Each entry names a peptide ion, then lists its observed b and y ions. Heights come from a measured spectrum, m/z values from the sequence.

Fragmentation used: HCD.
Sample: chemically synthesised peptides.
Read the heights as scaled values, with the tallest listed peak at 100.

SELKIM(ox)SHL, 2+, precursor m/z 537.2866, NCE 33
132.10	10	y1
217.08	100	b2
269.16	20	y2
330.17	17	b3
356.19	17	y3
372.71	28	y6++
429.25	49	y7++
471.74	16	b8++
493.77	5	y8++
503.23	29	y4
571.34	13	b5
616.31	66	y5
718.38	8	b6
744.41	48	y6
805.41	10	b7
857.49	28	y7
942.47	5	b8

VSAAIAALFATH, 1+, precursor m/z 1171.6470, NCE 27
156.08	14	y1
257.12	18	y2
328.16	35	y3
442.27	22	b5
475.23	100	y4
513.30	28	b6
584.34	87	b7
588.31	55	y5
659.35	56	y6
697.42	71	b8
730.39	47	y7
844.49	69	b9
915.53	56	b10
1016.58	29	b11

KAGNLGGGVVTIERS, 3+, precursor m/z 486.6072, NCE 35
106.05	2	y1
200.14	1	b2
242.65	1	b5++
252.64	2	y4++
257.16	1	b3
262.15	8	y2
271.16	5	b6++
299.67	5	b7++
303.17	3	y5++
328.18	2	b8++
352.70	1	y6++
371.20	6	b4
377.71	1	b9++
391.19	31	y3
477.77	2	b11++
484.29	5	b5
504.28	41	y4
541.31	3	b6
598.33	5	b7
605.33	100	y5
655.35	41	b8
704.39	41	y6
754.42	43	b9
803.46	1	y7
853.49	5	b10
860.48	1	y8
917.51	1	y9
954.54	1	b11
974.53	1	y10

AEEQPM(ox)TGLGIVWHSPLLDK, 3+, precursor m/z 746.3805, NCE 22
147.11	1	y1
201.09	24	b2
330.13	15	b3
405.23	2	y7++
458.19	27	b4
498.27	2	y8++
547.80	2	y9++
632.86	3	y11++
672.39	3	y6
717.91	6	y13++
768.43	6	y14++
809.45	3	y7
841.95	2	y15++
890.48	100	y16++
954.51	7	y17++
973.43	1	b9
995.53	3	y8
1019.03	10	y18++
1030.45	3	b10
1094.60	3	y9

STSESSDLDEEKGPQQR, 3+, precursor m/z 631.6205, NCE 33
175.12	29	y1
189.09	66	b2
486.25	10	y8++
528.29	34	y4
543.76	13	y9++
585.31	100	y5
600.30	15	y10++
657.82	15	y11++
701.33	17	y12++
713.41	23	y6
744.85	51	y13++
809.37	21	y14++
842.45	19	y7
852.89	25	y15++
971.49	16	y8
1086.52	22	y9

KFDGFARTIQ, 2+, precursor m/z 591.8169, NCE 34
147.08	21	y1
260.16	3	y2
276.17	10	b2
361.21	1	y3
391.20	10	b3
411.72	2	b7++
454.24	1	y8++
462.24	4	b8++
517.31	5	y4
518.78	7	b9++
588.35	16	y5
595.29	2	b5
666.32	1	b6
735.41	9	y6
792.44	80	y7
822.43	1	b7
907.46	100	y8
923.47	2	b8
1036.56	7	b9
1054.53	86	y9

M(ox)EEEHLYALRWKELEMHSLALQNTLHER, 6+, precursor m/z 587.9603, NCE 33
175.12	21	y1
221.11	21	y3++
277.09	4	b2
277.66	8	y4++
304.16	19	y2
328.18	9	y5++
336.62	4	b5++
385.20	5	y6++
406.13	3	b3
441.22	100	y3
449.23	5	y7++
473.59	6	y12+++
505.77	10	y8++
517.27	9	y13+++
535.17	6	b4
541.29	21	y9++
554.30	46	y4
560.28	4	y14+++
597.83	10	y10++
641.35	21	y11++
655.35	26	y5
672.23	5	b5
702.33	6	b16+++
709.88	8	y12++
769.40	38	y6
814.72	4	b19+++
838.40	7	b20+++
897.45	16	y7
1010.54	5	y8
1081.57	4	y9
1121.52	3	b17++

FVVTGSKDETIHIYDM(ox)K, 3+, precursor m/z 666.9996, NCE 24
147.11	8	y1
247.14	39	b2
294.15	40	y2
346.21	8	b3
409.18	2	y3
411.69	14	y6++
447.26	2	b4
518.76	5	y8++
572.24	8	y4
583.28	6	y9++
657.84	34	b12++
685.32	12	y5
704.84	2	y11++
714.38	6	b13++
748.36	3	y12++
776.87	29	y13++
795.91	3	b14++
822.38	17	y6
827.39	64	y14++
853.43	63	b15++
876.93	100	y15++
926.46	3	y16++
926.94	7	b16++
963.48	3	b9
1177.61	8	b11

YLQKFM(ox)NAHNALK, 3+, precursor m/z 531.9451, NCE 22
147.11	10	y1
260.20	1	y2
277.15	22	b2
405.21	3	b3
414.21	2	b6++
445.28	2	y4
471.23	2	b7++
506.75	3	b8++
575.28	2	b9++
582.34	7	y5
595.31	20	y10++
653.37	2	y6
659.34	100	y11++
667.82	3	b11++
715.88	21	y12++
724.36	19	b12++
767.42	2	y7

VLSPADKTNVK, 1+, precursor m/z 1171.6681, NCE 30
461.27	32	y4
589.37	96	y5
704.39	46	y6
711.40	24	b7
812.45	45	b8
872.48	100	y8
926.49	51	b9
959.52	55	y9
1025.56	81	b10

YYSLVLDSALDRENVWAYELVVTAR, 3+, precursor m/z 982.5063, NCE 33
175.12	21	y1
246.16	4	y2
327.13	44	b2
347.20	7	y3
414.17	46	b3
446.27	18	y4
527.25	6	b4
545.34	18	y5
626.32	8	b5
658.42	26	y6
787.47	20	y7
820.40	4	b14++
853.45	35	y14++
910.97	9	y15++
950.53	38	y8
967.51	12	y16++
1003.03	14	y17++
1021.57	35	y9
1046.54	81	y18++
1104.06	68	y19++
1160.60	100	y20++
1207.65	28	y10
1210.13	58	y21++
1266.68	19	y22++
1306.72	6	y11
1310.19	81	y23++
1391.72	5	y24++
1738.86	4	b15

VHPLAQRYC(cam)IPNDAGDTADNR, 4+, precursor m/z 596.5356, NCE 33
175.12	24	y1
237.13	100	b2
288.64	4	y5++
289.16	56	y2
404.19	22	y3
475.23	33	y4
563.28	28	b9++
576.27	44	y5
619.83	30	b10++
668.35	5	b11++
691.30	18	y6
725.37	4	b12++
748.32	59	y7
782.89	14	b13++
819.36	6	y8
904.43	3	b16++
1238.65	4	b10